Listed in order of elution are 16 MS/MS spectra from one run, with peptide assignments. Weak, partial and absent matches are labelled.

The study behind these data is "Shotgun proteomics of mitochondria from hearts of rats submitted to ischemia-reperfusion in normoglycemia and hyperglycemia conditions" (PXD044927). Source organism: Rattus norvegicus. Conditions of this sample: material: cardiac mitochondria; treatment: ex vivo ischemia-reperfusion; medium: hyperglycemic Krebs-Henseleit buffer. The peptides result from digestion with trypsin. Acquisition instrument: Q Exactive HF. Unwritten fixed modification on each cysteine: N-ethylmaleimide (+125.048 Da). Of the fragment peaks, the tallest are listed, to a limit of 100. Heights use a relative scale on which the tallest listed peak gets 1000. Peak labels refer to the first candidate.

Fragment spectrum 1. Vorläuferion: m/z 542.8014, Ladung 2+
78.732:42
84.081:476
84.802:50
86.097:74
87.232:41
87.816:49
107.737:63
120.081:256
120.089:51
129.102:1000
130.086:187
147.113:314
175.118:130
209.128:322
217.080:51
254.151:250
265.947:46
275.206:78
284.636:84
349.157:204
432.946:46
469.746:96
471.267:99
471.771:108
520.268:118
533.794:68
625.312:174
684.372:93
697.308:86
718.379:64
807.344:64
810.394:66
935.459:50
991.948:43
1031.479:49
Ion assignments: nothing assigned
Best candidate: unassigned

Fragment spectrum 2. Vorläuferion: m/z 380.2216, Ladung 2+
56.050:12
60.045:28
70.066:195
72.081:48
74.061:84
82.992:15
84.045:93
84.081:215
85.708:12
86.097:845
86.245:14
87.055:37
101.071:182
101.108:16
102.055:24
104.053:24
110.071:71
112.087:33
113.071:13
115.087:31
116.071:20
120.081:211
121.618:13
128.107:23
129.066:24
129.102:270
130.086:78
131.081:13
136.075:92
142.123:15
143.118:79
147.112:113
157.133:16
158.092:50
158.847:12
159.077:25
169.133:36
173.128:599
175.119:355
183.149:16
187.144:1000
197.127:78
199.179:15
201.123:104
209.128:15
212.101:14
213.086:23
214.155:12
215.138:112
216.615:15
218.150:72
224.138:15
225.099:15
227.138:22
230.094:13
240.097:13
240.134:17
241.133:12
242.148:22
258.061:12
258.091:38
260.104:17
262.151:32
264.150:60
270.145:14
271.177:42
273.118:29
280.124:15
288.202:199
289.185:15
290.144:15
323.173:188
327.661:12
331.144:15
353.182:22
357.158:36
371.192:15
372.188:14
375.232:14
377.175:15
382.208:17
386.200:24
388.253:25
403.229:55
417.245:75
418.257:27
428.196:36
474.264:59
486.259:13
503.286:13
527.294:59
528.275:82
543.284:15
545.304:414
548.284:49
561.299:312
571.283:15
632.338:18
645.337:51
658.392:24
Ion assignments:
175.119 y1 +R
290.144 y2 +D
474.264 y4 +LA
545.304 y5 +A
658.392 y6 +L
215.138 b2 +TL
158.092 y1-NH3
273.118 y2-NH3
527.294 y5-H2O
528.275 y5-NH3
264.150 y5-H2O²⁺
197.127 b2-H2O
74.061 a1
187.144 a2
371.192 internal-ALAD
86.097 imm. L/I
112.087 imm. R-NH3
Best candidate: TLALADR
Conf.: medium, 65%
Lower-ranked matches: none found

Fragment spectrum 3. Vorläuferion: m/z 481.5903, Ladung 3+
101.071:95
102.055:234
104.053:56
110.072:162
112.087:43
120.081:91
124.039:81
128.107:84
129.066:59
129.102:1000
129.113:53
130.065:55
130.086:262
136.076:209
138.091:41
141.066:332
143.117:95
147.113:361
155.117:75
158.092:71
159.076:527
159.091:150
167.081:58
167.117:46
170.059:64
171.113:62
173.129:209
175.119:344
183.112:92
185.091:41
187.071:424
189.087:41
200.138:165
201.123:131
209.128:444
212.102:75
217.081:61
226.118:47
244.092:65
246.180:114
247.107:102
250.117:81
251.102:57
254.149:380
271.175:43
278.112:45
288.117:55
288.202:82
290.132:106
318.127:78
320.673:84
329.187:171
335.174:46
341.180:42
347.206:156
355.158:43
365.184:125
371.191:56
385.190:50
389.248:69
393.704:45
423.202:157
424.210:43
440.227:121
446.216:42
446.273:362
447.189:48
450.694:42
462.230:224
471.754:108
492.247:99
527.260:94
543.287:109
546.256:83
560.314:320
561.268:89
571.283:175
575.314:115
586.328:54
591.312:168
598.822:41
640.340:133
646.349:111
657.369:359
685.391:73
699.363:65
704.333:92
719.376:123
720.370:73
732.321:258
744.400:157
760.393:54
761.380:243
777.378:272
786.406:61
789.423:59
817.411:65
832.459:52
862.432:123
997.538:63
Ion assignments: nothing assigned
Best candidate: none found

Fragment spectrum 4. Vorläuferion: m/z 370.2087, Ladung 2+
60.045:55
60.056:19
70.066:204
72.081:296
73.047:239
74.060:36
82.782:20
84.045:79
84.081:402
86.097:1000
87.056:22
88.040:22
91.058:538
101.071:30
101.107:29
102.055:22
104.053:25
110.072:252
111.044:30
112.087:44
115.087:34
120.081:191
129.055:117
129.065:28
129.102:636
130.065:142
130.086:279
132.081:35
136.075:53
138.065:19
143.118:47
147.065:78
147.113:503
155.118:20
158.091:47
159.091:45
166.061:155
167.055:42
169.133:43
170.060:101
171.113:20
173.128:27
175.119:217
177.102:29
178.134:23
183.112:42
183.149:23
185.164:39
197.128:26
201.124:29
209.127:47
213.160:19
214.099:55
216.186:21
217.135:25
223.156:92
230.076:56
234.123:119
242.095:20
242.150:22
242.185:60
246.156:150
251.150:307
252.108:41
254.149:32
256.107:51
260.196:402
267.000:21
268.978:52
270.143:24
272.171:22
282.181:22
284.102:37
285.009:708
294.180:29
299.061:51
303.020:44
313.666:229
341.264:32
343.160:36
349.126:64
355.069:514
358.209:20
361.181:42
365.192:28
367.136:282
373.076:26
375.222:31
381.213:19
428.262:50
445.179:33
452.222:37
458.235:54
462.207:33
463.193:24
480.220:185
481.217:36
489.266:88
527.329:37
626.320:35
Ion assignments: nothing assigned
Best candidate: no reliable match

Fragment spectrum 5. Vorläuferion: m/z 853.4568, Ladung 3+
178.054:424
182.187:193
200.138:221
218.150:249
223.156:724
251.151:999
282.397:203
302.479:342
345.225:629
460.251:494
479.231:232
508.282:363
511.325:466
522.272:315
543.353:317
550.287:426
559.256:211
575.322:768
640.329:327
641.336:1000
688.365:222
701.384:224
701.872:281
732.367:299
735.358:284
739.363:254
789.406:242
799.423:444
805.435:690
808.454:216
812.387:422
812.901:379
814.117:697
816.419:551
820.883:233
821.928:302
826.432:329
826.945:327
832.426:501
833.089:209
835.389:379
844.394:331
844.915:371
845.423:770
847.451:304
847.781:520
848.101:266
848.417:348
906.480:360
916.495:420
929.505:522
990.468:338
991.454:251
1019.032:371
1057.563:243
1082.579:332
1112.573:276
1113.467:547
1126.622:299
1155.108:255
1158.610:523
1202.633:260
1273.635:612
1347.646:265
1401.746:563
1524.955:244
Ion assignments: nothing assigned
Best candidate: unassigned

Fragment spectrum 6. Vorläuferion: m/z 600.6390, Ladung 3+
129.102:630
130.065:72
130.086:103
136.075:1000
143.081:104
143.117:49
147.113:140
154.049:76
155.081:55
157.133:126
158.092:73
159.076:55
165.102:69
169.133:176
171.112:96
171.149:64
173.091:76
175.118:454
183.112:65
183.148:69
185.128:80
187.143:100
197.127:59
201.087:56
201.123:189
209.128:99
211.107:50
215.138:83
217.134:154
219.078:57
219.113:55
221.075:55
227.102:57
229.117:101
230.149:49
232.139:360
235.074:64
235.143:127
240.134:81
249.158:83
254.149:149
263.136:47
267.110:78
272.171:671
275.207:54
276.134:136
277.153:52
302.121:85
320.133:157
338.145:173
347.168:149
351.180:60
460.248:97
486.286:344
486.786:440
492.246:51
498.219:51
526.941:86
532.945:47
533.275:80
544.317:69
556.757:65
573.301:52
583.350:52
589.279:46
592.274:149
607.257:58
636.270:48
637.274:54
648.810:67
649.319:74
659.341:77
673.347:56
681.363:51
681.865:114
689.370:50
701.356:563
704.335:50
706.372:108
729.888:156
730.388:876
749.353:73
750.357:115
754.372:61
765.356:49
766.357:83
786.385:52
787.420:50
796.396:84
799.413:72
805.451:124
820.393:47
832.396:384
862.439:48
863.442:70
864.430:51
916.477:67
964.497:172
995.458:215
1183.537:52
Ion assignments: nothing assigned
Best candidate: unassigned

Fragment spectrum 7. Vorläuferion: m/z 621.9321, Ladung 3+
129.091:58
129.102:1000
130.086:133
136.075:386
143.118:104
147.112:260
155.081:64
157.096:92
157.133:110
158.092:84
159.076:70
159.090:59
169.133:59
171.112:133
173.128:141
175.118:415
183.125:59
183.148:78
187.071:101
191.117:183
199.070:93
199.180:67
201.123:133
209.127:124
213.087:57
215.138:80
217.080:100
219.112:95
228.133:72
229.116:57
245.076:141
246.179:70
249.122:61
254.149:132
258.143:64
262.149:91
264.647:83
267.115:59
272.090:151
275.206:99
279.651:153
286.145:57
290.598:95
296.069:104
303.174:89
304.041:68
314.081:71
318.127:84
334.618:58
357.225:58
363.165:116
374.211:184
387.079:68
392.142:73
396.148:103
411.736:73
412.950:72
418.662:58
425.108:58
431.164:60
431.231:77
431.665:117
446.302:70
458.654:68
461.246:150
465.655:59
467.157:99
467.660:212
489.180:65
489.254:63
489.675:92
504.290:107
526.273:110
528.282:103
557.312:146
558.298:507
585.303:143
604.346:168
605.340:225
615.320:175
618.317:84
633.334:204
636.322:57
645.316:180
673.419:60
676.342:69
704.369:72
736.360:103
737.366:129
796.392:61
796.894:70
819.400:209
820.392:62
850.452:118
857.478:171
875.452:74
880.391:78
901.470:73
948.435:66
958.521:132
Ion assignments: nothing assigned
Best candidate: not identified

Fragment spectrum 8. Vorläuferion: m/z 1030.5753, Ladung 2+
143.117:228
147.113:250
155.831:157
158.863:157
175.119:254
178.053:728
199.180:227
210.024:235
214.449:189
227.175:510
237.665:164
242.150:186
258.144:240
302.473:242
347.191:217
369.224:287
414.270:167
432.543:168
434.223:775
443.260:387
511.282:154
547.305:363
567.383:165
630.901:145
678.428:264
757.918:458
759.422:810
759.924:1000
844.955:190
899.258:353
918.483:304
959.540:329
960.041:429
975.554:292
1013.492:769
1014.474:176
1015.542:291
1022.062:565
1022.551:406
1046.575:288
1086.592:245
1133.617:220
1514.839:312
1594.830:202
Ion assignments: nothing assigned
Best candidate: unknown

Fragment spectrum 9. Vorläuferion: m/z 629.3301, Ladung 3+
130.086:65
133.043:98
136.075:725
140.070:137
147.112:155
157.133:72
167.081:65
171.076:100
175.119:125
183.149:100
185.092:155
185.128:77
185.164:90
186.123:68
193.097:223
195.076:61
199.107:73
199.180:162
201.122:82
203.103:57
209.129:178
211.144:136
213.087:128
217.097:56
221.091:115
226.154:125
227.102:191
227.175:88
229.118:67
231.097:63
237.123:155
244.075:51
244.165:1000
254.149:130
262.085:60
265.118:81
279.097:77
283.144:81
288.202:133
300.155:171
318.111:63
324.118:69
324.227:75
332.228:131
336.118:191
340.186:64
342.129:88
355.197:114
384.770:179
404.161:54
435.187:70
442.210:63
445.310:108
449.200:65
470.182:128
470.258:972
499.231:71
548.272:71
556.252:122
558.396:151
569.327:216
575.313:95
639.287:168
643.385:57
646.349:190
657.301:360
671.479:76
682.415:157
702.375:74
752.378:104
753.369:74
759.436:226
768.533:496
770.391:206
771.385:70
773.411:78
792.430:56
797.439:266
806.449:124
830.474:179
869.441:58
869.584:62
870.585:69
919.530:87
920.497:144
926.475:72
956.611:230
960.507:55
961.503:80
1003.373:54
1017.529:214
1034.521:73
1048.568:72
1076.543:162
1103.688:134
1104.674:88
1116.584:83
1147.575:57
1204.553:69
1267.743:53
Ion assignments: nothing assigned
Best candidate: no confident match

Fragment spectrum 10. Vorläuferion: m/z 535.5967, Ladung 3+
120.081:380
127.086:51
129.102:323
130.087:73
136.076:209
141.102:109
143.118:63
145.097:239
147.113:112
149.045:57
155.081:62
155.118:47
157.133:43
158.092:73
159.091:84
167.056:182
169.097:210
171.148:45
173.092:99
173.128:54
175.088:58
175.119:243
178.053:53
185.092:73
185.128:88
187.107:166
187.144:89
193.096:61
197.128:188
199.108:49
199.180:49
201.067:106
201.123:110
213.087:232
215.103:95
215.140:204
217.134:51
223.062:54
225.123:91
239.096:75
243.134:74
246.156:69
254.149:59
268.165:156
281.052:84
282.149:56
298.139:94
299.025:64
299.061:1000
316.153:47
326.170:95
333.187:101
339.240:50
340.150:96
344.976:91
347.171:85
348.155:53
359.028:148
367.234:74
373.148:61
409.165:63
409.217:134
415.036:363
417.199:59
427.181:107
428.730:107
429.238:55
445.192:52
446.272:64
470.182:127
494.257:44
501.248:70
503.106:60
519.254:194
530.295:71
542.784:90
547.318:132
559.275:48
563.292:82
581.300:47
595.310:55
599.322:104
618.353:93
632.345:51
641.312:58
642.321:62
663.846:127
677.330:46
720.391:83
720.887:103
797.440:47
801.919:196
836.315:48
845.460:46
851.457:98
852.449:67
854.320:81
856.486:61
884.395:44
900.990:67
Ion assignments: nothing assigned
Best candidate: no peptide assigned

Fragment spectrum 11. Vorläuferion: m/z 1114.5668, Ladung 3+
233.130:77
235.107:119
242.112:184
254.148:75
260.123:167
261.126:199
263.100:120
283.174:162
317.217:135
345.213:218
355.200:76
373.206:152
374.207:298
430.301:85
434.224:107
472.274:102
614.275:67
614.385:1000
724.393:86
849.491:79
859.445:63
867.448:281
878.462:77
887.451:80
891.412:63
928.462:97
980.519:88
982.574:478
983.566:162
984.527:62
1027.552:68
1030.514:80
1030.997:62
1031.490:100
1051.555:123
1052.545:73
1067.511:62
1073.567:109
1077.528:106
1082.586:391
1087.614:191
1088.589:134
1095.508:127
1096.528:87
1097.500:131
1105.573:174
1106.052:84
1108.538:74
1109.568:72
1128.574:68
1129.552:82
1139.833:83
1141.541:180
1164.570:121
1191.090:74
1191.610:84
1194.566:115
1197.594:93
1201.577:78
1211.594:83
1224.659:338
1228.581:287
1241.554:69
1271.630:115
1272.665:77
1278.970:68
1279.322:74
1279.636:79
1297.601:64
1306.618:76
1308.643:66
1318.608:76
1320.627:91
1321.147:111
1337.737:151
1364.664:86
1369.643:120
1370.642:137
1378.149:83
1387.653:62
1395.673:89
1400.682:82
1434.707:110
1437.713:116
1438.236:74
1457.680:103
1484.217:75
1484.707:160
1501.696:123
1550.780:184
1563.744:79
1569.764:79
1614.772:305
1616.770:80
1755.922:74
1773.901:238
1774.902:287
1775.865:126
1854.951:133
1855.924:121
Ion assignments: nothing assigned
Best candidate: no reliable match

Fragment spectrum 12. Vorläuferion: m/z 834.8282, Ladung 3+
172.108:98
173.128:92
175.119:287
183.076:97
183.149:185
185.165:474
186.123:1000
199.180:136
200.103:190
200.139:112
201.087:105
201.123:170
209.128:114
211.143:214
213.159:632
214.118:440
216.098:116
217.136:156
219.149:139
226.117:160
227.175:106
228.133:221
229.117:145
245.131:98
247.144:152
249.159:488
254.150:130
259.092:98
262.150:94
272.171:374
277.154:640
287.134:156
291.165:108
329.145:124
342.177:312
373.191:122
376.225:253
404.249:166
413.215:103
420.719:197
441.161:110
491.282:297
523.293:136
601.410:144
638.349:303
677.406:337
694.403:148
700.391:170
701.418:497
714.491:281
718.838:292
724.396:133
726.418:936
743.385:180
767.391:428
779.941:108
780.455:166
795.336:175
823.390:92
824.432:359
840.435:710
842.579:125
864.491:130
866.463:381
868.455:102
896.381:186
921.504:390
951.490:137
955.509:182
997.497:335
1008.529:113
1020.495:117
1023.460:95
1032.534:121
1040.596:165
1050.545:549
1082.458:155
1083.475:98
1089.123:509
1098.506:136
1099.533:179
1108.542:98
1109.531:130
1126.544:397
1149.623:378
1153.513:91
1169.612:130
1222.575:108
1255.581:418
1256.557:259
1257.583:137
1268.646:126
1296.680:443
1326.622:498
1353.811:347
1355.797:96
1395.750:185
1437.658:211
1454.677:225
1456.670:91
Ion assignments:
175.119 y1 +R
601.410 y5
714.491 y6 +L
842.579 y7 +K
1353.811 y12
677.406 y12²⁺
1040.596 y19²⁺
1089.123 y20²⁺ +P
726.418 y20³⁺
213.159 b2 +VI
185.165 a2
Best candidate: VILPPGKELAMPGEDLKLSLILR
Conf.: fairly high, 90%
Lower-ranked matches: none found
Formula: C115H200N28O31S
Bonds covered: 8 of 22
Stretches of unproven order: V1-I2, P5-M11, P12-L16, S19-L22

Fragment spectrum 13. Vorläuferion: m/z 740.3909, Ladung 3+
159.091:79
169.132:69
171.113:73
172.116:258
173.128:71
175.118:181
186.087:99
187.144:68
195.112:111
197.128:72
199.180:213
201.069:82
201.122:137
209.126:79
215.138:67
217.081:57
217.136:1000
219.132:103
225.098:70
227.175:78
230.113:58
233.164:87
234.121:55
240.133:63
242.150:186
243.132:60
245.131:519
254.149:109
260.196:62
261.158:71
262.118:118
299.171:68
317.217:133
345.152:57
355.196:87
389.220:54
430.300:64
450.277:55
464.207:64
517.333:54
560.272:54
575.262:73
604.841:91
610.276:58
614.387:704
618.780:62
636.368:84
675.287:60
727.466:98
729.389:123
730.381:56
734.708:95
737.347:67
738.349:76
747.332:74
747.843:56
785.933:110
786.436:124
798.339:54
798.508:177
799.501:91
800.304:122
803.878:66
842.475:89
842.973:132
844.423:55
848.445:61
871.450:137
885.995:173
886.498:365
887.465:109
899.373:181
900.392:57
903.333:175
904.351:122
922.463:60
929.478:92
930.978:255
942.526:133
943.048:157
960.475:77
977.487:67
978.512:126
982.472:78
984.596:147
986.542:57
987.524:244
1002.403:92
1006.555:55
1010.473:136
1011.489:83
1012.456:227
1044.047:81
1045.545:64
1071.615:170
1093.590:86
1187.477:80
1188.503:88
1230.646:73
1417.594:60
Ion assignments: nothing assigned
Best candidate: no peptide assigned

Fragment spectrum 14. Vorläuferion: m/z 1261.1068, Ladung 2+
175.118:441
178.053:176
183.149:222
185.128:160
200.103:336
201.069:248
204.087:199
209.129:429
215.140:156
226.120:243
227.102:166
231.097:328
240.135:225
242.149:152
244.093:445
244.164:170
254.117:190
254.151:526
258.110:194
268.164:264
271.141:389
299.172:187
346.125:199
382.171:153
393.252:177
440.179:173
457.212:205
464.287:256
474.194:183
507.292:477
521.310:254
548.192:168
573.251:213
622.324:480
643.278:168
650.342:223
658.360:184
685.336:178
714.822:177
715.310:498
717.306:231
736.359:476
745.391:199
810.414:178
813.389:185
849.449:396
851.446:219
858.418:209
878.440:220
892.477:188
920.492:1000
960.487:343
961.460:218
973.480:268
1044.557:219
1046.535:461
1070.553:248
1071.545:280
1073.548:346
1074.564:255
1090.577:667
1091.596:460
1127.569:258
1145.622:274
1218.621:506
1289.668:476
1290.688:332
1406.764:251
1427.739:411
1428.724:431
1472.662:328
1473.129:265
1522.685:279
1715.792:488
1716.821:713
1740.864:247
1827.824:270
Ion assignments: nothing assigned
Best candidate: no peptide assigned

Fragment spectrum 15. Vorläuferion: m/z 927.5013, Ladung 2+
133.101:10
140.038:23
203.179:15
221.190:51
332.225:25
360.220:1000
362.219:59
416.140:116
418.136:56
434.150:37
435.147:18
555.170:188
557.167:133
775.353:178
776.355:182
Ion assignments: nothing assigned
Best candidate: unidentified

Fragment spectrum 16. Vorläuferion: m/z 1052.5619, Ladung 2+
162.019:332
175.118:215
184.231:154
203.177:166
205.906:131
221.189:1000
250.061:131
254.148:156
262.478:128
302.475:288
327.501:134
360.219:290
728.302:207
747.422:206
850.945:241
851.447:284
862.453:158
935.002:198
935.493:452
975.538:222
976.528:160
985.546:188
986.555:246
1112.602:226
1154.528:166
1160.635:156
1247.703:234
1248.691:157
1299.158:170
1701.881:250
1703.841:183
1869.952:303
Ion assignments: nothing assigned
Best candidate: not identified